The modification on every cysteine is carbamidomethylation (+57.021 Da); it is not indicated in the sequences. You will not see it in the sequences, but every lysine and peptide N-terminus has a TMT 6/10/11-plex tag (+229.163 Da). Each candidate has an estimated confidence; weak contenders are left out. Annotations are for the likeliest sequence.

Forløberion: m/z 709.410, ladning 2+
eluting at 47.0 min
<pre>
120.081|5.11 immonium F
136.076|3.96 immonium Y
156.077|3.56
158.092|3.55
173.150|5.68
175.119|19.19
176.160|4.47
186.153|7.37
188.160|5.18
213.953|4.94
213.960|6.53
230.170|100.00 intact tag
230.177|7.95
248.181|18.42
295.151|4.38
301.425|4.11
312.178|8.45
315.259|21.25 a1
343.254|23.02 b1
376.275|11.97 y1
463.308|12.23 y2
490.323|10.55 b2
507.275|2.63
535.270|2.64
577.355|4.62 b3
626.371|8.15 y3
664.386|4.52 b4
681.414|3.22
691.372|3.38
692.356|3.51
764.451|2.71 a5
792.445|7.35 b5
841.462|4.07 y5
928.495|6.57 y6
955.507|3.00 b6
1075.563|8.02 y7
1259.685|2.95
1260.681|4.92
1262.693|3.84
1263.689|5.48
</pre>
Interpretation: IFSSQYSK (confidence 99%)
Molecular formula: C60[13C]8H106N12[15N]2O18; Calculated mass: 1416.8019 Da; Explained intensity: 63%; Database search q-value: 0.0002; Source protein: C2 domain-containing protein 3 (C2cd3, Q52KB6); Position in protein: 2311-2318; Organism: Mus musculus; Measured neutral mass: 1416.805 Da

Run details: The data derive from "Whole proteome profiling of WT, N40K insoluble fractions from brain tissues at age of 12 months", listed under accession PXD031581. Derived from Mus musculus. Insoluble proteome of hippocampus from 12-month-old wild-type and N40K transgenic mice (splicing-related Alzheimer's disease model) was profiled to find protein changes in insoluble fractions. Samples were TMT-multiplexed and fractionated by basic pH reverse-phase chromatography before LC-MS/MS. The sample: run type: fraction series; material: hippocampus; time: 12 months of age; extract: RIPA-insoluble fraction (8 M urea, 2% SDS); tmt mix: wild type and N40K transgenic; fraction: 33. Protein cleavage by trypsin. The peptide ions were fragmented by HCD; the mass spectrometer was Q Exactive HF.